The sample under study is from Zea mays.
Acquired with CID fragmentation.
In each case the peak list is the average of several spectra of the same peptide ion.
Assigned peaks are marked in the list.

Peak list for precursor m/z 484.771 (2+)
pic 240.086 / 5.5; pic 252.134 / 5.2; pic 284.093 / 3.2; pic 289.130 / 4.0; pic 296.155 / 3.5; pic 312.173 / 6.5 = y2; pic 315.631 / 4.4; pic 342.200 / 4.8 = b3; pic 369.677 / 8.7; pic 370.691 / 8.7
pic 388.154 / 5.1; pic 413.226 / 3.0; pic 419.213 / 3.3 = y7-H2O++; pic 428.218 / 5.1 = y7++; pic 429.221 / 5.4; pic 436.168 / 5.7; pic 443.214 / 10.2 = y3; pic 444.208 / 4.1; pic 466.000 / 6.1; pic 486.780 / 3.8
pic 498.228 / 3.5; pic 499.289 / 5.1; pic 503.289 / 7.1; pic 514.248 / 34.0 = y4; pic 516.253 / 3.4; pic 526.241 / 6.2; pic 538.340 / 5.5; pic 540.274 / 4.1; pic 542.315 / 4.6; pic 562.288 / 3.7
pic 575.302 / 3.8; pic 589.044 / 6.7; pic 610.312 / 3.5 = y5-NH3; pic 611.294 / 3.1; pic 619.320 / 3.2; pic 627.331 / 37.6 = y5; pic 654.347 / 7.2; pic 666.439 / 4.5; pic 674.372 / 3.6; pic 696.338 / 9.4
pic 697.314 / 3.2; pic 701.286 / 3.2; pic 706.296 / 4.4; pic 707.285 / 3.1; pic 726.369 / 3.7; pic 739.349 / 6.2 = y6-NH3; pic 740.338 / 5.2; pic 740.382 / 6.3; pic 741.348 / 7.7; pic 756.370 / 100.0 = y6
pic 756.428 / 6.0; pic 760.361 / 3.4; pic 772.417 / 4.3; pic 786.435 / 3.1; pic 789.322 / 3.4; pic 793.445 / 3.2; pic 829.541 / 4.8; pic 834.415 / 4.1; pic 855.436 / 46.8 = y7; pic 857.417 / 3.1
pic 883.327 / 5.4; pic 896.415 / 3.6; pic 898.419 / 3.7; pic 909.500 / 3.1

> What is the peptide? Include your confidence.
IVELAMHR
Conf.: 99%

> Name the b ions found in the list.
b3.

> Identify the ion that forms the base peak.
At m/z 756.370: y6, corresponding to the last 6 residues (ELAMHR), charge 1+.